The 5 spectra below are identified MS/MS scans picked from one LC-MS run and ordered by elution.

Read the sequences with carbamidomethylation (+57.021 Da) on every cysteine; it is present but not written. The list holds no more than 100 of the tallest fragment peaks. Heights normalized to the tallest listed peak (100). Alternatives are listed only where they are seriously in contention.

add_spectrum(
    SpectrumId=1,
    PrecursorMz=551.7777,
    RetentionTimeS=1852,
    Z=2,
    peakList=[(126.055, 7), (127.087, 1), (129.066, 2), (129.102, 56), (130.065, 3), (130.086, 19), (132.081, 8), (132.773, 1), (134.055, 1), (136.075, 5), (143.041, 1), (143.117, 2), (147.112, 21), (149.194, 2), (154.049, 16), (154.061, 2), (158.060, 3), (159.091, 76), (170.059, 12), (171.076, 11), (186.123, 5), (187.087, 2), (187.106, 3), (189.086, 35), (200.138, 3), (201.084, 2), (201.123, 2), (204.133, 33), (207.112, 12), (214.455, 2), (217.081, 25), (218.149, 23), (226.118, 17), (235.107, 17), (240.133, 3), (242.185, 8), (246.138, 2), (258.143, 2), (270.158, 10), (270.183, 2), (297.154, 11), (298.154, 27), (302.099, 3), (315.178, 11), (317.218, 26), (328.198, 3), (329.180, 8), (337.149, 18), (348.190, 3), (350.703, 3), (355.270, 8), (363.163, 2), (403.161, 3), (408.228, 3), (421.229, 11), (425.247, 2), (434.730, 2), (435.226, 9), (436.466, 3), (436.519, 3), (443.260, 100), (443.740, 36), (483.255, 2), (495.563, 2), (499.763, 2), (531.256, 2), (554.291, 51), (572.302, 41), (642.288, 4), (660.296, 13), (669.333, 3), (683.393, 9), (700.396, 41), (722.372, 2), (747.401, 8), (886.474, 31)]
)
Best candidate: SEWKEPQAK
Posterior probability: 99%
Molecular formula: C49H75N13O16
Source protein: DNA damage-binding protein 1 (DDB1, Q16531)
Measured neutral mass: 1101.541 Da
Stretches of unproven order: S1-E2, P6-Q7
What each peak is:
ion	m/z
y1 +K	147.112
y2 +A	218.149
y4 +PQ	443.260
y5 +E	572.302
y6 +K	700.396
y6^2	350.703
y7 +W	886.474
y7^2	443.740
b2 +SE	217.081
b3 +W	403.161
b4 +K	531.256
b5 +E	660.296
y1-H2O	129.102
y1-NH3	130.086
y2-H2O	200.138
y2-NH3	201.123
y3-H2O	328.198
y3-NH3	329.180
y4-H2O	425.247
y5-H2O	554.291
y7-NH3^2	435.226
b5-H2O	642.288
a2	189.086
int(PQ)	226.118
int(KE-H2O)	240.133
int(KE)	258.143
int(PQA)	297.154
int(WK)	315.178
int(KEPQ)	483.255
Imm-W	159.091

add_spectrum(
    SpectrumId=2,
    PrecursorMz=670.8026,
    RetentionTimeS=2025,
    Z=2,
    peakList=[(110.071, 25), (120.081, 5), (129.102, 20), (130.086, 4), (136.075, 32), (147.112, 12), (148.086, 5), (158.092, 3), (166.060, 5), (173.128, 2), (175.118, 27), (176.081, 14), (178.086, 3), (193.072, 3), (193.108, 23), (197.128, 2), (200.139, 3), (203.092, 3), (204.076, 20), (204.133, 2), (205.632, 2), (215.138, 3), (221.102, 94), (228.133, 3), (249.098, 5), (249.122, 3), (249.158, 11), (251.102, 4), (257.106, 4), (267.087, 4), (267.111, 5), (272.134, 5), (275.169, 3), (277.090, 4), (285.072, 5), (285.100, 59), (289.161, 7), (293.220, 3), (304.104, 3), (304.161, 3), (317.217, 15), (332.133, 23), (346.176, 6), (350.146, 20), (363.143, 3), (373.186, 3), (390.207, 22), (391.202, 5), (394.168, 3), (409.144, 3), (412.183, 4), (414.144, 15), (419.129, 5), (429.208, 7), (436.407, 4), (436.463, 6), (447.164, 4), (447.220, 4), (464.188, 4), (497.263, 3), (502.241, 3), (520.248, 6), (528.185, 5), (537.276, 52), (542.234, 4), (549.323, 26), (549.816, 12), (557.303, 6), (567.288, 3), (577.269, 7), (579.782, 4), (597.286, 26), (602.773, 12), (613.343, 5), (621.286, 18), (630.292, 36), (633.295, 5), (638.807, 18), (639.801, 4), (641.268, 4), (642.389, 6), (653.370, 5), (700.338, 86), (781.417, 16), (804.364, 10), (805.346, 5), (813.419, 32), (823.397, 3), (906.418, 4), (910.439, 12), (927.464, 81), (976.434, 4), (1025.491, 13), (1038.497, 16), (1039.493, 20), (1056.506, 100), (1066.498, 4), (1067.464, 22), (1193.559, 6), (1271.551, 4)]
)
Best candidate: M(ox)HENLYFTNR
Posterior probability: 99%
Molecular formula: C58H85N17O18S
Source protein: DDB1- and CUL4-associated factor 4 (DCAF4, Q8WV16)
Measured neutral mass: 1339.591 Da
Stretches of unproven order: none
What each peak is:
ion	m/z
y1 +R	175.118
y2 +N	289.161
y3 +T	390.207
y4 +F	537.276
y5 +Y	700.338
y6 +L	813.419
y7 +N	927.464
y8 +E	1056.506
y9 +H	1193.559
y9^2	597.286
b2 +M(ox)H	285.100
b3 +E	414.144
b4 +N	528.185
b5 +L	641.268
y1-NH3	158.092
y2-NH3	272.134
y3-NH3	373.186
y4-NH3	520.248
y7-NH3	910.439
y8-H2O	1038.497
b2-CH4SO	221.102
b2-H2O	267.087
b3-CH4SO	350.146
b4-CH4SO	464.188
b5-CH4SO	577.269
a2	257.106
parent-CH4SO^2	638.807
int(NL-CO)	200.139
int(NL)	228.133
int(FT)	249.122
int(YFT)	412.183
Imm-H	110.071
Imm-F	120.081
Imm-Y	136.075
y8-H2O 13C	1039.493

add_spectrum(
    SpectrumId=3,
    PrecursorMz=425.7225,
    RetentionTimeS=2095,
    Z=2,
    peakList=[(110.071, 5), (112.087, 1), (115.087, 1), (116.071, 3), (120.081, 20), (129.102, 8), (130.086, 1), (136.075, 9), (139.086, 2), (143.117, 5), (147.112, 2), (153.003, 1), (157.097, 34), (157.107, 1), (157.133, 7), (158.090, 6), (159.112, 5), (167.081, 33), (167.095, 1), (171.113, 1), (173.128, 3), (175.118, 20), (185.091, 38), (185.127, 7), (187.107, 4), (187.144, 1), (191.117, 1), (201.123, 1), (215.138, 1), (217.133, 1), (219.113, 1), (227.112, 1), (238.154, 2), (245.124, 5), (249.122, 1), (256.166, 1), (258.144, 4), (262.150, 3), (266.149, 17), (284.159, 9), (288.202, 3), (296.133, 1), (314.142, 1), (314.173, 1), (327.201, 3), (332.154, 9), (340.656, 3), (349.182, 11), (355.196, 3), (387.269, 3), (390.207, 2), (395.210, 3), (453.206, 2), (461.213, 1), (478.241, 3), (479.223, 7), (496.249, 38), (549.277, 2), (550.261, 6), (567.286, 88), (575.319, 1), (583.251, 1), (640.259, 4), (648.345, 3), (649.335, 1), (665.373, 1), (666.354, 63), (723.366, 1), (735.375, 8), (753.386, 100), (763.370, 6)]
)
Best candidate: PSVAFSSR
Posterior probability: 99%
Molecular formula: C37H59N11O12
Measured neutral mass: 849.430 Da
Stretches of unproven order: none
What each peak is:
ion	m/z
y1 +R	175.118
y2 +S	262.150
y3 +S	349.182
y4 +F	496.249
y5 +A	567.286
y6 +V	666.354
y7 +S	753.386
b2 +PS	185.091
b3 +V	284.159
b4 +A	355.196
y1-H2O	157.107
y1-NH3	158.090
y2-NH3	245.124
y3-NH3	332.154
y4-H2O	478.241
y4-NH3	479.223
y5-H2O	549.277
y5-NH3	550.261
y6-H2O	648.345
y7-H2O	735.375
b2-H2O	167.081
b3-H2O	266.149
a2	157.097
a3	256.166
a4	327.201
int(VA-CO)	143.117
int(SV-CO)	159.112
int(VA)	171.113
int(SV)	187.107
int(AF-CO)	191.117
int(AF)	219.113
int(SVA)	258.144
Imm-R-NH3	112.087
Imm-F	120.081

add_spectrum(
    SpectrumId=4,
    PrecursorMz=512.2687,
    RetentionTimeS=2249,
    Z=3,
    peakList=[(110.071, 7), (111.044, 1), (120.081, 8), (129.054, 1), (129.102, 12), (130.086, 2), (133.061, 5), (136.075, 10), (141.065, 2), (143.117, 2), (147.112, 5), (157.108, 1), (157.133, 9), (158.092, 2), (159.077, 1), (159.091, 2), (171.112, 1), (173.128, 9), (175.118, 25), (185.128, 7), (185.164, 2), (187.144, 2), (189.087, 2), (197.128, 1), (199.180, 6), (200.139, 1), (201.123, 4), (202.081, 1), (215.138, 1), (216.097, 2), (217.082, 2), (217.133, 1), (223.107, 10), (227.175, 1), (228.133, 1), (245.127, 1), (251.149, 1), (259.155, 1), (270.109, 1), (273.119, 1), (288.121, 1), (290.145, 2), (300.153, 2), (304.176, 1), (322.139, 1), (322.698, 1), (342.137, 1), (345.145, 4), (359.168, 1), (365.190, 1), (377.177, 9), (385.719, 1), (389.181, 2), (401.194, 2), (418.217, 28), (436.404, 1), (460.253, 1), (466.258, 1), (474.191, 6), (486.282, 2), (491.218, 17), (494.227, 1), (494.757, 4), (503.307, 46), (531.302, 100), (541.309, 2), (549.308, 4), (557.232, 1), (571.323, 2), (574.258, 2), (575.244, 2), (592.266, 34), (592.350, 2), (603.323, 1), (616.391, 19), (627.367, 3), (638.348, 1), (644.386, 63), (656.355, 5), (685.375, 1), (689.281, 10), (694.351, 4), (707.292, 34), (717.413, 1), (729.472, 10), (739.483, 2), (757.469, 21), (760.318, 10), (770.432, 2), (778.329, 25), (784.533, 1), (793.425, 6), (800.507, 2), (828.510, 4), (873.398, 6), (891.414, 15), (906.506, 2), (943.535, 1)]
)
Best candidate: RFNLILADTNSDR
Posterior probability: 99%
Molecular formula: C65H107N21O22
Source protein: DDB1- and CUL4-associated factor 4 (DCAF4, Q8WV16)
Measured neutral mass: 1533.784 Da
Stretches of unproven order: R1-F2
What each peak is:
ion	m/z
y1 +R	175.118
y2 +D	290.145
y3 +S	377.177
y4 +N	491.218
y5 +T	592.266
y6 +D	707.292
y7 +A	778.329
y8 +L	891.414
b2 +RF	304.176
b3 +N	418.217
b4 +L	531.302
b5 +I	644.386
b5^2	322.698
b6 +L	757.469
b7 +A	828.510
b8 +D	943.535
y1-H2O	157.108
y1-NH3	158.092
y2-NH3	273.119
y3-H2O	359.168
y4-NH3	474.191
y5-H2O	574.258
y5-NH3	575.244
y5-NH3^2	288.121
y6-H2O	689.281
y6-H2O^2	345.145
y7-H2O	760.318
y8-H2O	873.398
b3-NH3	401.194
b5-NH3	627.367
a4	503.307
a5	616.391
a6	729.472
a7	800.507
int(LA-CO)	157.133
int(LA)	185.128
int(DT-CO)	189.087
int(LI-CO)	199.180
int(NL-CO)	200.139
int(NS)	202.081
int(TN)	216.097
int(DT)	217.082
int(LI)	227.175
int(NL)	228.133
int(LAD)	300.153
Imm-F	120.081

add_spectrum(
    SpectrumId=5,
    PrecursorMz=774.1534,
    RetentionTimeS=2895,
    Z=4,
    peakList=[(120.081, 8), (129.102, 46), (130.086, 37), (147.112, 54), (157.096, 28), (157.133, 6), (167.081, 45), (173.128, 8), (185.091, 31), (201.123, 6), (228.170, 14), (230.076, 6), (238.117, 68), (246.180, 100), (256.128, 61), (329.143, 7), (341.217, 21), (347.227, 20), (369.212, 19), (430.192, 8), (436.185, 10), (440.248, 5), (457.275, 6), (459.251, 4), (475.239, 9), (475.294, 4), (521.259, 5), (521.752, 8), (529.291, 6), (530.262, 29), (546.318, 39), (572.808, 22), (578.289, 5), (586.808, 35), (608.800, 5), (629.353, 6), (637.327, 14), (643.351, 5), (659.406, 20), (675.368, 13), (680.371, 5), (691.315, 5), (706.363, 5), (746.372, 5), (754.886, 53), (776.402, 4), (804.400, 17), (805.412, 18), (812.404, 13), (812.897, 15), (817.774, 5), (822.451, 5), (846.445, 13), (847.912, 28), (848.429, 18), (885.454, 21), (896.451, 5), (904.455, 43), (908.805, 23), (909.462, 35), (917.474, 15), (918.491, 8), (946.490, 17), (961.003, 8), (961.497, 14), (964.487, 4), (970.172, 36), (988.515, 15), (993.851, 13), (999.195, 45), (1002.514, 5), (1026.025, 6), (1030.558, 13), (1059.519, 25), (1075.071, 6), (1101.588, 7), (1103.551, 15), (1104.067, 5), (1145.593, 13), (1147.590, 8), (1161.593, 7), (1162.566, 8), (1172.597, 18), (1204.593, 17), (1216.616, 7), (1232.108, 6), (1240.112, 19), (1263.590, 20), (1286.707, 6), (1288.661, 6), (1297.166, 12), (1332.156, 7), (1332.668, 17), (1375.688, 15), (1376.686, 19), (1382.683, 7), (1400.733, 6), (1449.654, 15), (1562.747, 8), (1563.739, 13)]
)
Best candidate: PSALASDRFNLILADTNSDRLFTVNDVK picked at isotope +1
Posterior probability: 90%
Molecular formula: C135H218N38O45
Source protein: DDB1- and CUL4-associated factor 4 (DCAF4, Q8WV16)
Measured neutral mass: 3092.584 Da (M+1 peak)
Stretches of unproven order: S6-D7, R8-N10, T16-D19, R20-L21, T23-D26
What each peak is:
ion	m/z
y1 +K	147.112
y2 +V	246.180
y6	675.368
y7 +F	822.451
y9^2 +RL	546.318
y13^2	754.886
y14^2 +D	812.404
y15^2 +A	847.912
y16^2 +L	904.455
y17^2 +I	961.003
y21^3	817.774
y24^3 +ASD	908.805
y25^3 +L	946.490
y26^3 +A	970.172
y27^3 +S	999.195
b2 +PS	185.091
b3 +A	256.128
b4 +L	369.212
b5 +A	440.248
b10	1059.519
b10^2	530.262
b11 +L	1172.597
b11^2	586.808
b12^2 +I	643.351
y1-H2O	129.102
y1-NH3	130.086
y2-H2O	228.170
y7-NH3	805.412
y8-NH3	918.491
y8-H2O^2	459.251
y13-NH3^2	746.372
b2-H2O	167.081
b3-H2O	238.117
b10-H2O^2	521.259
b10-NH3^2	521.752
b11-NH3^2	578.289
a2	157.096
a4	341.217
int(TV-CO)	173.128
int(TV)	201.123
int(ND)	230.076
int(VND)	329.143
int(TVND)	430.192
Imm-F	120.081
y17^2 13C	961.497

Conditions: The sample analysed here came from Homo sapiens. Which fragmentation method? HCD.